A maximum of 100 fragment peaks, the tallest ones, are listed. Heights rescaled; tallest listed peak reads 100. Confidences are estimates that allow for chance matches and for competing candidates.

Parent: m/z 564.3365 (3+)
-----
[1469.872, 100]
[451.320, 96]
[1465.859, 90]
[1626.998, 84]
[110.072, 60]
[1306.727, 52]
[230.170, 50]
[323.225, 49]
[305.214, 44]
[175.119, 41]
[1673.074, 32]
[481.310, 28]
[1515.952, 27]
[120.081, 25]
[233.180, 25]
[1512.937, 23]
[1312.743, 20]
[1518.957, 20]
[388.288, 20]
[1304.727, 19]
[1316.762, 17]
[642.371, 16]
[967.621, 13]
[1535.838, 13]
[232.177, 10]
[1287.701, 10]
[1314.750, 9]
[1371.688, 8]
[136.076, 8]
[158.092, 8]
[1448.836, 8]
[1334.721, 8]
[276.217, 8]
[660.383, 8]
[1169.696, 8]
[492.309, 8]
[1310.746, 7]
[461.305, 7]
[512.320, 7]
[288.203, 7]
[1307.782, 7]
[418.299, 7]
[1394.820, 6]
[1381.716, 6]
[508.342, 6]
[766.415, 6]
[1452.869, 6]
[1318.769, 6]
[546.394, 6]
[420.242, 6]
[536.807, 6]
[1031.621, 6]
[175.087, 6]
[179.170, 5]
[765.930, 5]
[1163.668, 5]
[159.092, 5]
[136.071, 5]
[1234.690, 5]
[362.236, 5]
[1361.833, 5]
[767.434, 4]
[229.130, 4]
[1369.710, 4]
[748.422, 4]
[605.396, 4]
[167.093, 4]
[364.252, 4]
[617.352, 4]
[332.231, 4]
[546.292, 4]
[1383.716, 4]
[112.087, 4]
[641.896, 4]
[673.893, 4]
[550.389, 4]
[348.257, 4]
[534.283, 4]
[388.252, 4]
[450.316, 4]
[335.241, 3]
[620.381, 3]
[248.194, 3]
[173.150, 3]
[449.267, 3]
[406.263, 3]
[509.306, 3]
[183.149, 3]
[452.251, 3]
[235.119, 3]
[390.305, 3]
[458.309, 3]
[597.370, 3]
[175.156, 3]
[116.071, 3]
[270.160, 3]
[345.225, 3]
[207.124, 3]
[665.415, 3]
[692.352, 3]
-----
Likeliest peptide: (tmtpro)-M(ox)FK(tmtpro)W(ox)LVAR (0.40)
Observed mass: 1689.988 Da
Fragment ions: y1 175.119, y3 345.225, y4 458.309, y5 660.383, y7²⁺ 620.381, b1 452.251, b3 1031.621, b4²⁺ 617.352, b5²⁺ 673.893, y1-NH3 158.092, y2-NH3 229.130, b3-CH4SO 967.621, b4-CH4SO 1169.696, imm(R-NH3) 112.087, imm(F) 120.081, imm(W) 159.092, tag ion 305.214

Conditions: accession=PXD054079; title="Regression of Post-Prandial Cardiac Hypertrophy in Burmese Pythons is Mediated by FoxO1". The sample comes from Python bivittatus. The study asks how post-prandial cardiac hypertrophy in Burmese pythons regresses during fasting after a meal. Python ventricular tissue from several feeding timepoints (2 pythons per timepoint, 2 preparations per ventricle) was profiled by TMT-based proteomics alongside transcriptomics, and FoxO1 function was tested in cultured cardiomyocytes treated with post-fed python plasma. Proteins were cut into peptides with trypsin. Spectrometer: Q Exactive HF-X. The peak lists were processed by MaxQuant, which moves fragments of known charge to their 1+ m/z.